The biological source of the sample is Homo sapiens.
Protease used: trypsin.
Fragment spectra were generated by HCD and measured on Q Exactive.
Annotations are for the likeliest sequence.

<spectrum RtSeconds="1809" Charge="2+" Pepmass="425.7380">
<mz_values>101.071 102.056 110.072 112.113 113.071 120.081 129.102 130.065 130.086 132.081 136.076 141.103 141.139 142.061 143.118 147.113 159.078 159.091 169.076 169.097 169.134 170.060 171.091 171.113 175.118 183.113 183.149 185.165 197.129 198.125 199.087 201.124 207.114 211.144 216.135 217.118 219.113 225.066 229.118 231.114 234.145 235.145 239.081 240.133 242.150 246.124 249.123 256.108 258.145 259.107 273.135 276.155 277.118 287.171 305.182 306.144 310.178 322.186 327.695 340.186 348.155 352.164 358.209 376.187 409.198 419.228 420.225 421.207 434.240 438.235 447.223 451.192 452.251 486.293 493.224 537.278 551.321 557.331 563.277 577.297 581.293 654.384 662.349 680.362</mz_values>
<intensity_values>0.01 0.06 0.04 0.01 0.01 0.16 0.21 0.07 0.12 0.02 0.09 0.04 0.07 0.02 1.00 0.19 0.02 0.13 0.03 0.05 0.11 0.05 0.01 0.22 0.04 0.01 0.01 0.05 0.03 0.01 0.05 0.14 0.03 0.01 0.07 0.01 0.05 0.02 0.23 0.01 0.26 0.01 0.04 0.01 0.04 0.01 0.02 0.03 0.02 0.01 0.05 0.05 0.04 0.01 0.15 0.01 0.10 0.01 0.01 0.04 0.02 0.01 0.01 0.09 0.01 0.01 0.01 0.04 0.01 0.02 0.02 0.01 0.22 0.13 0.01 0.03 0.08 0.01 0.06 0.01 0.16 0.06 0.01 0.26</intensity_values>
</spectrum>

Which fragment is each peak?
y1 147.113 | y2 234.145 | y3 305.182 | y4 452.251 | y5 581.293 | y6 680.362 | b2 171.113 | y1-H2O 129.102 | y1-NH3 130.086 | y2-H2O 216.135 | y2-NH3 217.118 | y3-H2O 287.171 | y4-H2O 434.240 | y5-H2O 563.277 | y6-H2O 662.349 | a2 143.118 | AS internal 159.078 | VE-CO internal 201.124 | FA internal 219.113 | VE internal 229.118 | EF-CO internal 249.123 | EF-H2O internal 259.107 | EF internal 277.118 | FAS internal 306.144 | EFA internal 348.155 | VEF internal 376.187 | VEFA internal 447.223 | E immonium 102.056 | F immonium 120.081

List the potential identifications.
GIVEFASK
ID confidence: 90%
Lower-ranked matches: LGEIQYK, probability 5%
The fragments do not clearly separate these candidates.

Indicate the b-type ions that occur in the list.
b2.

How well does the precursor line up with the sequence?
Error +2.1 ppm vs. calculated m/z 425.7371.